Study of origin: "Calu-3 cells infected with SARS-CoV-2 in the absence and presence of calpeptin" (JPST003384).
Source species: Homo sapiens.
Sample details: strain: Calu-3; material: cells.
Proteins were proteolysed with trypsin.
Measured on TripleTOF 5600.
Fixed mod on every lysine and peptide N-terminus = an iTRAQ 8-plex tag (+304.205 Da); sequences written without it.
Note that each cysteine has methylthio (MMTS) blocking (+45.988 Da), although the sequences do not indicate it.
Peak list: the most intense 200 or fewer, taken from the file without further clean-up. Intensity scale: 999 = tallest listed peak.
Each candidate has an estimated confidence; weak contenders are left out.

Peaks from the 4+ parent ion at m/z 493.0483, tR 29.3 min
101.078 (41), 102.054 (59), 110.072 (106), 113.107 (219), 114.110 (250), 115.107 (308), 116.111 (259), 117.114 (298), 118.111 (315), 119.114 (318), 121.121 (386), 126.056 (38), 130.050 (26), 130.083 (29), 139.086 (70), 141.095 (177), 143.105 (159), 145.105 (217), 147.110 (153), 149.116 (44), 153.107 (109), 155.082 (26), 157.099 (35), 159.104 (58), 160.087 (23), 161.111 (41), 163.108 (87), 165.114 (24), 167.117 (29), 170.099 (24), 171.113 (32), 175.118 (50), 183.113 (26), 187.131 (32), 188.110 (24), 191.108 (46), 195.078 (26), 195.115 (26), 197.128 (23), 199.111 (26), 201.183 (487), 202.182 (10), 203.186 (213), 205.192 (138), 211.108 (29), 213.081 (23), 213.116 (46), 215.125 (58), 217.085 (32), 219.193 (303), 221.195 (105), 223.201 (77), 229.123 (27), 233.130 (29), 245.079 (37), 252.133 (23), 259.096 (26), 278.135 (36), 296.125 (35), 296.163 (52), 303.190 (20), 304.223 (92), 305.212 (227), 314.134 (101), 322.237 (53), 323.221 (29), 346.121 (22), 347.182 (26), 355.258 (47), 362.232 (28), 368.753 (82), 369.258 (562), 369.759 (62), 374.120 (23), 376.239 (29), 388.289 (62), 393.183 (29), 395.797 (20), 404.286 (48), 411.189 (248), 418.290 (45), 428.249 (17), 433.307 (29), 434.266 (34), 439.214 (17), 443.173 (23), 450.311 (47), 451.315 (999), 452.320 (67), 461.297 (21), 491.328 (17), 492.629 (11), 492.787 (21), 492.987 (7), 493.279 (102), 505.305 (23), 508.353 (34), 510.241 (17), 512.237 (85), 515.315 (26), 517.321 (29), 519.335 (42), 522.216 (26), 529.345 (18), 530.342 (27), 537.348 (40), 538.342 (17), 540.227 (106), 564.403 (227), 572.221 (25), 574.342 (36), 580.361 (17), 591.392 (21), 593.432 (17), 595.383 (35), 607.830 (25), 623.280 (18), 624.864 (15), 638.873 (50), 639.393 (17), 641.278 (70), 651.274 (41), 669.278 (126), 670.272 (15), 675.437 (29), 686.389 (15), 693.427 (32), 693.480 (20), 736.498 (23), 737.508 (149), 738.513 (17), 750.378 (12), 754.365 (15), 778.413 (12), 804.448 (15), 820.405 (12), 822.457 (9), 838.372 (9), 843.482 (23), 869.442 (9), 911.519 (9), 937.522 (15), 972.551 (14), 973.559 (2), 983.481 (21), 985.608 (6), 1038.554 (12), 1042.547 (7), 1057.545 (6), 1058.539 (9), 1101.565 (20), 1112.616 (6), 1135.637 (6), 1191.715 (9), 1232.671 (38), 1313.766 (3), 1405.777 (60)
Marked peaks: 451.315 y1, 564.403 y2, 937.522 y5, 1038.554 y6, 1232.671 y8, 737.508 b1, 369.258 b1++, 574.342 b5++, 638.873 b6++, 1405.777 b7, 433.307 y1-H2O, 675.437 y3-H2O, 607.830 y8-H2O++, 296.125 internal-PTD-H2O, 314.134 internal-PTD, 346.121 internal-TDE, 374.120 internal-DEE, 411.189 internal-PPTD, 443.173 internal-PTDE, 540.227 internal-PPTDE, 572.221 internal-PTDEE, 102.054 Imm-E, 305.212 intact tag, 113.107 reporter ion, 114.110 reporter ion, 115.107 reporter ion, 116.111 reporter ion, 117.114 reporter ion, 118.111 reporter ion, 119.114 reporter ion, 121.121 reporter ion, 369.759 b1++ isotope, 452.320 y1 isotope, 738.513 b1 isotope
Rank 1: KPPTDEELK - 99%
Calculated monoisotopic mass: 1968.1660 Da
Mass error: -1.0 ppm
Matched intensity: 50%
Measured neutral mass: 1968.164 Da